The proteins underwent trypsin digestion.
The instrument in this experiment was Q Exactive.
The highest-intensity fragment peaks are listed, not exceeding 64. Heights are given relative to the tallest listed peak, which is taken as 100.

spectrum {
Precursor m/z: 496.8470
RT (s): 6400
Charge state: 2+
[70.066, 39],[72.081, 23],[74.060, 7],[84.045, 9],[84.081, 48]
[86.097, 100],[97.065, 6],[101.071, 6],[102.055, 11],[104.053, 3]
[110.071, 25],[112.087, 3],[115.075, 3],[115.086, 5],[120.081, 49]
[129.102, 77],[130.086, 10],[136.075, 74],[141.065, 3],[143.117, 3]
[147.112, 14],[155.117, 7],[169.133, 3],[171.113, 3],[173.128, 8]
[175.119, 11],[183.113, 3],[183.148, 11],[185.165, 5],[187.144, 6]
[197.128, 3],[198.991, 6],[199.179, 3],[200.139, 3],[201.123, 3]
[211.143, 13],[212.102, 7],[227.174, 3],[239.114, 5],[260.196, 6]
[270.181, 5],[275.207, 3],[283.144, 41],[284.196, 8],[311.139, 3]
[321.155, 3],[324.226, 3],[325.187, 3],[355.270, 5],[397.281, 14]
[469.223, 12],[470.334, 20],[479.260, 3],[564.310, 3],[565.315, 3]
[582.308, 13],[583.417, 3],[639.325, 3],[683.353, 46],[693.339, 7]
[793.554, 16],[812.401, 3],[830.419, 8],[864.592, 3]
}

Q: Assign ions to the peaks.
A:
147.11  y1 +K
260.20  y2 +L
470.33  y4 +PL
583.42  y5 +I
793.55  y7 +PL
397.28  y7++
864.59  y8 +A
200.14  b2 +KA
129.10  y1-H2O
130.09  y1-NH3
355.27  y3-H2O
183.11  b2-NH3
197.13  b4-NH3++
324.23  int PLI
70.07  immonium P
84.08  immonium K-NH3
86.10  immonium L/I

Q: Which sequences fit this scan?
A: KAPLIPLLK
Confidence in the match: secure
Apparently also in the isolation window: YFTIMYR (2+, m/z 497.25): y1 175.12, b2 311.14, y3 469.22, y4 582.31, y5 683.35, y6 830.42